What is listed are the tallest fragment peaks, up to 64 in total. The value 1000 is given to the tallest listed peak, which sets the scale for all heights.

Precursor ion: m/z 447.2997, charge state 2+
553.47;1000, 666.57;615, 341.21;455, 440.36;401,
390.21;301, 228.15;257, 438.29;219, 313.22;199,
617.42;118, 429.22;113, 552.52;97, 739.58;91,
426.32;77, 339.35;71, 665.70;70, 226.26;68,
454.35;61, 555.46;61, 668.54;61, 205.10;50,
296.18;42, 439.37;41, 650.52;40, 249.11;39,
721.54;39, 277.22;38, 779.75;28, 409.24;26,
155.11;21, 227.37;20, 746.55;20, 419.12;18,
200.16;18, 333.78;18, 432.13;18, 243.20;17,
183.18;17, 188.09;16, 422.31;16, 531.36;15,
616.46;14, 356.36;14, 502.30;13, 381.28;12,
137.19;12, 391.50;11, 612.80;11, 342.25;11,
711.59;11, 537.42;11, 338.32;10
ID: GGLLITLAK(+8) [0.99]
PTMs: a heavy SILAC label on K9; Elemental formula: C35[13C]6H76N8[15N]2O11; Cleavages seen: 7 of 8; Source protein: Phosphoribosylformylglycinamidine synthase subunit PurL (purL, A6QFS7); Residues: 634-642; Species: Staphylococcus aureus; Residues the ladder does not order: none
Peak labels:
553.47;1000 y5, 666.57;615 y6, 341.21;455 b4, 440.36;401 y4,
390.21;301 y7^2, 228.15;257 b3, 438.29;219 prec-H2O^2, 313.22;199 a4,
617.42;118 none, 429.22;113 none, 552.52;97 none, 739.58;91 b8,
426.32;77 a5, 339.35;71 y3, 665.70;70 none, 226.26;68 y2,
454.35;61 b5, 555.46;61 b6, 668.54;61 b7, 205.10;50 none,
296.18;42 none, 439.37;41 none, 650.52;40 b7-H2O, 249.11;39 none,
721.54;39 b8-H2O, 277.22;38 y5^2, 779.75;28 y7, 409.24;26 none,
155.11;21 y1, 227.37;20 none, 746.55;20 none, 419.12;18 none,
200.16;18 none, 333.78;18 none, 432.13;18 none, 243.20;17 none,
183.18;17 none, 188.09;16 none, 422.31;16 none, 531.36;15 none,
616.46;14 none, 356.36;14 none, 502.30;13 none, 381.28;12 none,
137.19;12 none, 391.50;11 none, 612.80;11 none, 342.25;11 none,
711.59;11 none, 537.42;11 none, 338.32;10 none

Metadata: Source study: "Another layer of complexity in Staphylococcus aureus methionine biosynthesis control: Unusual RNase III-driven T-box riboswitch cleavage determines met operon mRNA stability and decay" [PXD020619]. The specimen is from Staphylococcus aureus subsp. aureus str. Newman. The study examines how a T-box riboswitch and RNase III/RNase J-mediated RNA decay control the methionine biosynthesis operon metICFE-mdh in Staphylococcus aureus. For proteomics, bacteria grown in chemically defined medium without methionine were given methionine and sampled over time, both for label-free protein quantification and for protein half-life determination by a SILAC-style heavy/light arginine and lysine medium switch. The protease here was trypsin. Precursors were fragmented using CID. Fragment m/z values are accurate only to about 0.5.